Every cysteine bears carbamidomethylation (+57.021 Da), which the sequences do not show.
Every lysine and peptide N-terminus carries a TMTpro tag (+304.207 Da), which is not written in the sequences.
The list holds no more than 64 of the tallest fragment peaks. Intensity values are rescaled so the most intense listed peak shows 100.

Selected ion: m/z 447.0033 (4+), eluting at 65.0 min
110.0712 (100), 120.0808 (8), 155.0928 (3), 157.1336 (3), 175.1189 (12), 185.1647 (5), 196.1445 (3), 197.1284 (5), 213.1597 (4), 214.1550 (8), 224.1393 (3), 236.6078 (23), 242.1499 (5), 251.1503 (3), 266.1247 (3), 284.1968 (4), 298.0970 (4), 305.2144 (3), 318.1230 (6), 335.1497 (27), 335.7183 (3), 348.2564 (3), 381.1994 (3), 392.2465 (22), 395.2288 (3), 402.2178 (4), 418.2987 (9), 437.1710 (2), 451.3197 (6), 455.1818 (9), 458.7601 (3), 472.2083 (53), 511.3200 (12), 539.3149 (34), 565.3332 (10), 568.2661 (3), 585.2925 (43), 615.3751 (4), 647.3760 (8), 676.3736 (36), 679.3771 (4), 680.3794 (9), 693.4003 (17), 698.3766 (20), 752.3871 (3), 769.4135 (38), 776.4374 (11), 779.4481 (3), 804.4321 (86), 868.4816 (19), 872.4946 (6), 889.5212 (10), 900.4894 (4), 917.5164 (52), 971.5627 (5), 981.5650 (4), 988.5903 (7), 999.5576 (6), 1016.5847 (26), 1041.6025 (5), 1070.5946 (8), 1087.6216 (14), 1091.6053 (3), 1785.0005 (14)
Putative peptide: SFHQLVALLHCR
Match probability: 0.99
Other contenders: none close
PTMs: only the fixed ones; Calculated mass: 1783.9840 Da; Precursor error: +0.0 ppm; Intensity explained: 86%; Bond coverage: 11 of 11; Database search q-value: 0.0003
Fragment assignments: Imm-H 110.0712, Imm-F 120.0808, y1 175.1189, internal LV-CO 185.1647, internal LV 213.1597, internal QL-CO 214.1550, y3++ 236.6078, internal QL 242.1499, internal LH 251.1503, internal HQ 266.1247, internal LVA 284.1968, internal HC 298.0970, whole tag 305.2144, y2-NH3 318.1230, y2 335.1497, b1 392.2465, y3-NH3 455.1818, y3 472.2083, a2 511.3200, b2 539.3149, y4-NH3 568.2661, y4 585.2925, b3 676.3736, y5 698.3766, y6-NH3 752.3871, y6 769.4135, a4 776.4374, b4 804.4321, y7 868.4816, a5 889.5212, b5-NH3 900.4894, b5 917.5164, y8 981.5650, a6 988.5903, b6-NH3 999.5576, b6 1016.5847, b7-NH3 1070.5946, b7 1087.6216, precursor 1785.0005

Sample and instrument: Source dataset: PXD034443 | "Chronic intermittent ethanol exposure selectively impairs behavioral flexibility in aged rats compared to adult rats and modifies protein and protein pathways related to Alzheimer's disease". The sample originates from Rattus norvegicus. Cleaved with trypsin. Analysis was carried out on Q Exactive HF.